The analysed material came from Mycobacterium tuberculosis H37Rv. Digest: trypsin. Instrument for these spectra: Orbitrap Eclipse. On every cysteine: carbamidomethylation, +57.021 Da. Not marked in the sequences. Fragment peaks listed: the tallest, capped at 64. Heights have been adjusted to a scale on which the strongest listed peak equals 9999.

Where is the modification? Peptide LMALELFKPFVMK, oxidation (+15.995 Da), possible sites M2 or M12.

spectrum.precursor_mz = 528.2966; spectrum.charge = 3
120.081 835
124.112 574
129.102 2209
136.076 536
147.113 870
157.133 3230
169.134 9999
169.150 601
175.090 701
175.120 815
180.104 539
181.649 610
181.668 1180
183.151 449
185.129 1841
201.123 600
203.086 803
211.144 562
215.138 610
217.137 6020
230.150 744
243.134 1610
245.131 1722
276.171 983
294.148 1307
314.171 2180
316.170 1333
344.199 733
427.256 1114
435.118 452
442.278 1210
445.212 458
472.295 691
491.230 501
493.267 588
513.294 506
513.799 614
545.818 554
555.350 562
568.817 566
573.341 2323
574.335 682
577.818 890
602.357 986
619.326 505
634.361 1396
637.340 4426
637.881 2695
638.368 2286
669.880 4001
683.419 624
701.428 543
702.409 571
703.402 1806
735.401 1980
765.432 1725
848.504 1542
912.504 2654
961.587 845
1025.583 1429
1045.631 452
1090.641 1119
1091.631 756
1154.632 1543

The modification sits at M12, so the peptide is LMALELFKPFVM(+15.99)K. A fit to y5 at 637.340, y11^2 at 669.880 and y7 at 912.504 is obtained with M12 and not with M2.

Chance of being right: 99%
Fragment matches: a2 = 217.14 | y5 = 637.34 | y11^2 = 669.88 | y11-CH4SO^2 = 637.88 | y7 = 912.50 | y5-CH4SO = 573.34 | y1-H2O = 129.10 | int ALE = 314.17 | y12^2 = 735.40 | y12-CH4SO^2 = 703.40 | y6 = 765.43 | b2 = 245.13 | y9 = 1154.63 | y7-CH4SO = 848.50 | y8 = 1025.58 | y10^2 = 634.36 | b3 = 316.17 | y2 = 294.15 | int ALEL = 427.26 | y9^2 = 577.82 | y1 = 147.11 | y8-CH4SO = 961.59 | imm(F) = 120.08 | y2-CH4SO = 230.15 | int PFV = 344.20 | int KPFV = 472.30 | y8^2+i = 513.80 | y9-H2O^2 = 568.82 | y9-CH4SO^2 = 545.82 | y8^2 = 513.29 | int PFVM(+15.99) = 491.23 | int MALE = 445.21